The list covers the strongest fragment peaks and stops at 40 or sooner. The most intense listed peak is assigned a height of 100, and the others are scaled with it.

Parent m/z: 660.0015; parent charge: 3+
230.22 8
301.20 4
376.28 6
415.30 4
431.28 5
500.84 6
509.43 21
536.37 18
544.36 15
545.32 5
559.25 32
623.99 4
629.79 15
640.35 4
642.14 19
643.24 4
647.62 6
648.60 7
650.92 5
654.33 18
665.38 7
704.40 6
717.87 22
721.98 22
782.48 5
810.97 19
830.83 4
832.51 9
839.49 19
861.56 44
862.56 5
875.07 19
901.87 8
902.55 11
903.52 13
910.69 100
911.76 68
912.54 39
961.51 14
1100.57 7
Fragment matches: 301.20 b1 | 376.28 y1 | 415.30 b2 | 431.28 y5++ | 509.43 y6++ | 536.37 y2 | 544.36 b3 | 545.32 b3 isotope | 559.25 b7++ | 654.33 parent-H2O+++ | 665.38 y3 | 704.40 b4 | 717.87 y9++ | 721.98 b10++ | 782.48 y10++ | 832.51 b5 | 839.49 y11++ | 861.56 y5 | 862.56 y5 isotope | 961.51 b6 | 1100.57 b7-NH3
Best candidate: [TMT6plex]-ANEC[Carbamidomethyl]QERPVEC[Carbamidomethyl]K[TMT6plex] (99%)
PTMs: a TMT 6/10/11-plex tag on the N-terminus, carbamidomethylation on C4, carbamidomethylation on C11 and a TMT 6/10/11-plex tag on K12; Elemental formula: C75[13C]8H138N22[15N]2O27S2; Error: +0.7 ppm; Explained intensity: 44%; Backbone bonds with an ion: 10 of 11; Protein match: XIAP-associated factor 1 (XAF1, Q6GPH4); Protein positions: 76-87; Species: Homo sapiens; Precursor neutral mass: 1976.983 Da

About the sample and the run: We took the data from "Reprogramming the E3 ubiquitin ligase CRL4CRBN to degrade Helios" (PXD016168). The sample was obtained from Homo sapiens. The sample: run type: fraction series; strain: Jurkat; material: cells; health: T-cell acute lymphoblastic leukemia cell line; time: 4 hours; tmt channels: vehicle (DMSO) x3, ALV1 1 µM, ALV2 1 µM; fraction: 16. Enzyme used for proteolysis: trypsin. How were the spectra acquired? On Orbitrap Fusion Lumos, using CID. Fragments were measured at unit resolution, so match them within 0.5 m/z.